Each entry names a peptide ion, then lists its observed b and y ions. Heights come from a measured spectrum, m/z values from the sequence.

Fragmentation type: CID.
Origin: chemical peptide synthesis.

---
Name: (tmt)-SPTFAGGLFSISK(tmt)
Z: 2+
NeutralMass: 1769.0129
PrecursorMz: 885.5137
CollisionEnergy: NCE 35
peaks:
  - mz: 317.2022
    intensity: 32
    label: "b1"
  - mz: 376.2757
    intensity: 22
    label: "y1"
  - mz: 462.2918
    intensity: 7
    label: "y6 2+"
  - mz: 463.3078
    intensity: 58
    label: "y2"
  - mz: 490.8026
    intensity: 14
    label: "y7 2+"
  - mz: 515.3027
    intensity: 14
    label: "b3"
  - mz: 576.3918
    intensity: 22
    label: "y3"
  - mz: 628.3660
    intensity: 3
    label: "y10 2+"
  - mz: 662.3711
    intensity: 38
    label: "b4"
  - mz: 663.4238
    intensity: 64
    label: "y4"
  - mz: 727.4163
    intensity: 27
    label: "y12 2+"
  - mz: 733.4082
    intensity: 46
    label: "b5"
  - mz: 790.4297
    intensity: 17
    label: "b6"
  - mz: 810.4922
    intensity: 62
    label: "y5"
  - mz: 847.4511
    intensity: 23
    label: "b7"
  - mz: 923.5764
    intensity: 14
    label: "y6"
  - mz: 960.5352
    intensity: 54
    label: "b8"
  - mz: 980.5978
    intensity: 25
    label: "y7"
  - mz: 1037.6193
    intensity: 76
    label: "y8"
  - mz: 1107.6036
    intensity: 30
    label: "b9"
  - mz: 1108.6564
    intensity: 60
    label: "y9"
  - mz: 1194.6356
    intensity: 18
    label: "b10"
  - mz: 1255.7247
    intensity: 19
    label: "y10"
  - mz: 1307.7197
    intensity: 17
    label: "b11"
  - mz: 1356.7725
    intensity: 7
    label: "y11"
  - mz: 1394.7517
    intensity: 14
    label: "b12"
  - mz: 1453.8252
    intensity: 100
    label: "y12"

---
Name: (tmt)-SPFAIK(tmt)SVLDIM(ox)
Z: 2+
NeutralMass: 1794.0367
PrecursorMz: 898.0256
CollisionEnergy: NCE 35
peaks:
  - mz: 317.2022
    intensity: 3
    label: "b1"
  - mz: 551.8549
    intensity: 3
    label: "b6 2+"
  - mz: 561.3234
    intensity: 2
    label: "b3"
  - mz: 595.3709
    intensity: 3
    label: "b7 2+"
  - mz: 632.3605
    intensity: 3
    label: "b4"
  - mz: 644.9051
    intensity: 10
    label: "b8 2+"
  - mz: 701.4471
    intensity: 16
    label: "b9 2+"
  - mz: 739.9282
    intensity: 2
    label: "y11 2+"
  - mz: 745.4446
    intensity: 4
    label: "b5"
  - mz: 758.9606
    intensity: 100
    label: "b10 2+"
  - mz: 815.5026
    intensity: 41
    label: "b11 2+"
  - mz: 1050.6067
    intensity: 2
    label: "y7"
  - mz: 1102.7025
    intensity: 2
    label: "b6"
  - mz: 1163.6907
    intensity: 2
    label: "y8"
  - mz: 1401.8870
    intensity: 1
    label: "b9"
  - mz: 1478.8490
    intensity: 3
    label: "y11"

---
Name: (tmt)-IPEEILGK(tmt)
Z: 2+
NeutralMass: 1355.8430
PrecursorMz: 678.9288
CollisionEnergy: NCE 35
peaks:
  - mz: 343.2543
    intensity: 32
    label: "b1"
  - mz: 376.2757
    intensity: 3
    label: "y1"
  - mz: 433.2972
    intensity: 10
    label: "y2"
  - mz: 507.8053
    intensity: 2
    label: "y7 2+"
  - mz: 546.3813
    intensity: 9
    label: "y3"
  - mz: 569.3496
    intensity: 5
    label: "b3"
  - mz: 659.4653
    intensity: 6
    label: "y4"
  - mz: 698.3922
    intensity: 5
    label: "b4"
  - mz: 788.5079
    intensity: 7
    label: "y5"
  - mz: 811.4763
    intensity: 4
    label: "b5"
  - mz: 917.5505
    intensity: 1
    label: "y6"
  - mz: 924.5604
    intensity: 4
    label: "b6"
  - mz: 981.5818
    intensity: 2
    label: "b7"
  - mz: 1014.6033
    intensity: 100
    label: "y7"

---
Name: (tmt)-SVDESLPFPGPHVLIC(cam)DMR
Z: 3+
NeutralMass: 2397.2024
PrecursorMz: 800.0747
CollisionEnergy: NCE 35
peaks:
  - mz: 306.1594
    intensity: 28
    label: "y2"
  - mz: 416.2707
    intensity: 1
    label: "b2"
  - mz: 522.2599
    intensity: 1
    label: "y8 2+"
  - mz: 531.2976
    intensity: 11
    label: "b3"
  - mz: 570.7863
    intensity: 7
    label: "y9 2+"
  - mz: 581.2170
    intensity: 4
    label: "y4"
  - mz: 599.2970
    intensity: 2
    label: "y10 2+"
  - mz: 647.8234
    intensity: 41
    label: "y11 2+"
  - mz: 660.3402
    intensity: 5
    label: "b4"
  - mz: 694.3011
    intensity: 6
    label: "y5"
  - mz: 721.3576
    intensity: 2
    label: "y12 2+"
  - mz: 746.8853
    intensity: 13
    label: "b12 2+"
  - mz: 747.3722
    intensity: 20
    label: "b5"
  - mz: 769.8840
    intensity: 23
    label: "y13 2+"
  - mz: 807.3851
    intensity: 11
    label: "y6"
  - mz: 826.4260
    intensity: 1
    label: "y14 2+"
  - mz: 852.9615
    intensity: 11
    label: "b14 2+"
  - mz: 860.4563
    intensity: 33
    label: "b6"
  - mz: 869.9420
    intensity: 2
    label: "y15 2+"
  - mz: 906.4536
    intensity: 9
    label: "y7"
  - mz: 909.5036
    intensity: 9
    label: "b15 2+"
  - mz: 934.4633
    intensity: 5
    label: "y16 2+"
  - mz: 957.5090
    intensity: 3
    label: "b7"
  - mz: 989.5189
    intensity: 12
    label: "b16 2+"
  - mz: 991.9768
    intensity: 1
    label: "y17 2+"
  - mz: 1043.5125
    intensity: 3
    label: "y8"
  - mz: 1047.0323
    intensity: 100
    label: "b17 2+"
  - mz: 1104.5775
    intensity: 33
    label: "b8"
  - mz: 1112.5526
    intensity: 2
    label: "b18 2+"
  - mz: 1140.5652
    intensity: 5
    label: "y9"
  - mz: 1197.5867
    intensity: 5
    label: "y10"
  - mz: 1258.6517
    intensity: 3
    label: "b10"
  - mz: 1294.6395
    intensity: 13
    label: "y11"
  - mz: 1441.7079
    intensity: 3
    label: "y12"
  - mz: 1538.7606
    intensity: 2
    label: "y13"

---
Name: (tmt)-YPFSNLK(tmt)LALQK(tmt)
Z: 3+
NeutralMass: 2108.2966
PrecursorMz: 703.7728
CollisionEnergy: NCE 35
peaks:
  - mz: 376.2757
    intensity: 7
    label: "y1"
  - mz: 393.2336
    intensity: 19
    label: "b1"
  - mz: 504.3343
    intensity: 7
    label: "y2"
  - mz: 579.9023
    intensity: 5
    label: "y6 2+"
  - mz: 617.4184
    intensity: 10
    label: "y3"
  - mz: 636.4444
    intensity: 4
    label: "y7 2+"
  - mz: 637.3547
    intensity: 2
    label: "b3"
  - mz: 654.8895
    intensity: 21
    label: "b7 2+"
  - mz: 688.4555
    intensity: 13
    label: "y4"
  - mz: 693.4659
    intensity: 1
    label: "y8 2+"
  - mz: 711.4315
    intensity: 8
    label: "b8 2+"
  - mz: 736.9819
    intensity: 3
    label: "y9 2+"
  - mz: 746.9500
    intensity: 18
    label: "b9 2+"
  - mz: 801.5396
    intensity: 10
    label: "y5"
  - mz: 803.4921
    intensity: 12
    label: "b10 2+"
  - mz: 810.5161
    intensity: 3
    label: "y10 2+"
  - mz: 838.4297
    intensity: 3
    label: "b5"
  - mz: 859.0425
    intensity: 100
    label: "y11 2+"
  - mz: 867.5214
    intensity: 9
    label: "b11 2+"
  - mz: 951.5137
    intensity: 2
    label: "b6"
  - mz: 1158.7975
    intensity: 1
    label: "y6"

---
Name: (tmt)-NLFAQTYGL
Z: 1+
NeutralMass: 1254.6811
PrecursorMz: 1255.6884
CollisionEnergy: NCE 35
peaks:
  - mz: 457.2972
    intensity: 23
    label: "b2"
  - mz: 604.3656
    intensity: 53
    label: "b3"
  - mz: 675.4027
    intensity: 51
    label: "b4"
  - mz: 803.4613
    intensity: 100
    label: "b5"
  - mz: 904.5090
    intensity: 88
    label: "b6"
  - mz: 912.4825
    intensity: 3
    label: "y8"
  - mz: 1067.5723
    intensity: 95
    label: "b7"
  - mz: 1124.5938
    intensity: 73
    label: "b8"